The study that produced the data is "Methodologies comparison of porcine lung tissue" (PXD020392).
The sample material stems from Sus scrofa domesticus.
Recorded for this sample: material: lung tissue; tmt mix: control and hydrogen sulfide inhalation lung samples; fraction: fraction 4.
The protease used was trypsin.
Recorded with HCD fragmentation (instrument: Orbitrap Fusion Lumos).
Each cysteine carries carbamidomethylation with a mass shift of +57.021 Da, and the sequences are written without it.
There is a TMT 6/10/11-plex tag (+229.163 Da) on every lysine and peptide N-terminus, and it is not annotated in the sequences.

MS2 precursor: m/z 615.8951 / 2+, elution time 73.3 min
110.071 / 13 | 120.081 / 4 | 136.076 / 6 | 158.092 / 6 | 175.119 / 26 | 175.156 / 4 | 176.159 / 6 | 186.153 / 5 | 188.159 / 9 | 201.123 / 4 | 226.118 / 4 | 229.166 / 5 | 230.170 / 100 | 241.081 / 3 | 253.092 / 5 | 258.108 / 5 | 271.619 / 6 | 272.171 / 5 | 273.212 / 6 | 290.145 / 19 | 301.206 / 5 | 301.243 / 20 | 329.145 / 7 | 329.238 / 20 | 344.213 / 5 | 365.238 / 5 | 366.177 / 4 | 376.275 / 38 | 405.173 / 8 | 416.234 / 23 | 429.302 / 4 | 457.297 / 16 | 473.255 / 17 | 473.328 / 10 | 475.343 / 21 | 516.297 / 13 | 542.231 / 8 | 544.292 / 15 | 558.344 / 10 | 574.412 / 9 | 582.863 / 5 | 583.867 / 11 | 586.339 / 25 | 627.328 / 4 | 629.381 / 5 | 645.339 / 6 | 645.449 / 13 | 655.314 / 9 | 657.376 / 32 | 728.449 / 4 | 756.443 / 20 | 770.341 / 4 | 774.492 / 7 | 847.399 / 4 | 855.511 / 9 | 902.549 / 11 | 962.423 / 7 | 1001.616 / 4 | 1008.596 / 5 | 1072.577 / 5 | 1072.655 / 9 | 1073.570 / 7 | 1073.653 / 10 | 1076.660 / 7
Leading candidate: VQEAVVK
Confidence: 0.99
Intensity explained: 51% | Cleavages seen: 6 of 6
Matched peaks:
mz,ion
230.170,intact tag
301.243,a1
329.145,int QEA
329.238,b1
376.275,y1
429.302,a2
457.297,b2
475.343,y2
558.344,a3
574.412,y3
586.339,b3
629.381,a4
645.449,y4
657.376,b4
728.449,a5
756.443,b5
774.492,y5
855.511,b6
902.549,y6
Another precursor seems to contribute: ADGATSDDLDLHDDR (3+), giving y1 175.119, y2 290.145, y3 405.173, b2 416.234, b3 473.255, y4 542.231, b4 544.292, b5 645.339, y5 655.314, y6 770.341, b7 847.399, b8 962.423